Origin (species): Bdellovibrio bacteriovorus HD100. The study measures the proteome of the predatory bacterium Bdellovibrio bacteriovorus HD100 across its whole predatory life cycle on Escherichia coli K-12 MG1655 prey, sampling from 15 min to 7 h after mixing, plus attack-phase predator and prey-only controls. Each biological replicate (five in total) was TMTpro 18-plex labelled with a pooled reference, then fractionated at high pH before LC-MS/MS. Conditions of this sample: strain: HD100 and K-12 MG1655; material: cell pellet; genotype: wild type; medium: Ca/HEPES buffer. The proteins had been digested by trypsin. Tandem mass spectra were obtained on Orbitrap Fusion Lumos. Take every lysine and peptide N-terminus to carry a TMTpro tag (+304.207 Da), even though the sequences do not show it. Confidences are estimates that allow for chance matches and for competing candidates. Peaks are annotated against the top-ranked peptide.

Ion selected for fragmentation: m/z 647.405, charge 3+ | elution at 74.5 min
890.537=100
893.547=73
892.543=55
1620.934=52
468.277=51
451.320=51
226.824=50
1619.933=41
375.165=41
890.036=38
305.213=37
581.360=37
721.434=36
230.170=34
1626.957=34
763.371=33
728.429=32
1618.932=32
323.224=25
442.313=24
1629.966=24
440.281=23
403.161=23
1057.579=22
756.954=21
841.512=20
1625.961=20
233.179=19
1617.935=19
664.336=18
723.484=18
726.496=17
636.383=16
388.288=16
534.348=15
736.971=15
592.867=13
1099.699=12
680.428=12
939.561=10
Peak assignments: tag ion 305.213; a1 440.281; y2++ 442.313; y1 451.320; b1 468.277; b2 581.360; y6++ 680.428; b3 728.429; y7++ 736.971; b4 841.512; b6 1057.579; y4 1099.699
Suggested sequence: YLFLTDKK
Confidence: confident
Lower-ranked matches: none in contention
Modifications: only the fixed ones
Formula: C74[13C]21H153N13[15N]6O22
Theoretical neutral mass: 1939.1964 Da
Share of listed intensity explained: 27%
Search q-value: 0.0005
Protein's organism: Bdellovibrio bacteriovorus
Neutral mass: 1939.193 Da
Order not fixed by the main ion series: T5-D6